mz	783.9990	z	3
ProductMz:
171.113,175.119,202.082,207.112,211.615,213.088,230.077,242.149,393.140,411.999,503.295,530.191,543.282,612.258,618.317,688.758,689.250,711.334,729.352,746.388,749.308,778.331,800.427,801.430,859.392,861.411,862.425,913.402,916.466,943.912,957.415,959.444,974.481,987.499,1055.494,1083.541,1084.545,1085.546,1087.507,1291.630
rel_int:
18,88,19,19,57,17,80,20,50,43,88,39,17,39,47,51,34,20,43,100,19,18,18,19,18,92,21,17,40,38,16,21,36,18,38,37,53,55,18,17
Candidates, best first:
- NDYATMLPDSTEIDQDTINR with a calcium ion in place of two protons (+37.947 Da) (unlocalised): fairly confident, 90%
Organism: Homo sapiens
Observed mass: 2348.975 Da
Peak identities:
  175.119 y1
  503.295 y4
  618.317 y5
  746.388 y6
  861.411 y7
  974.481 y8
  1291.630 y11
  943.912 y16^2+
  230.077 b2
  393.140 b3
  729.352 y6-NH3
  202.082 a2
  778.331 parent-NH3^3+

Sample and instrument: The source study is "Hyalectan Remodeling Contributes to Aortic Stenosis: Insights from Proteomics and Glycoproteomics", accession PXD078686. Taxonomy: Homo sapiens. Human aortic valve leaflets from heart transplant donors (controls) and from patients with calcific aortic valve disease, the latter split into noncalcified and calcified regions, were profiled by extracellular matrix proteomics to study hyalectan remodelling. This dataset holds the guanidine hydrochloride (core matrisome) extracts. Recorded for this sample: material: aortic valve leaflet; extract: 4 M guanidine hydrochloride extract (core matrisome), deglycosylated. Cleaved with trypsin. Instrument: Q Exactive HF, HCD.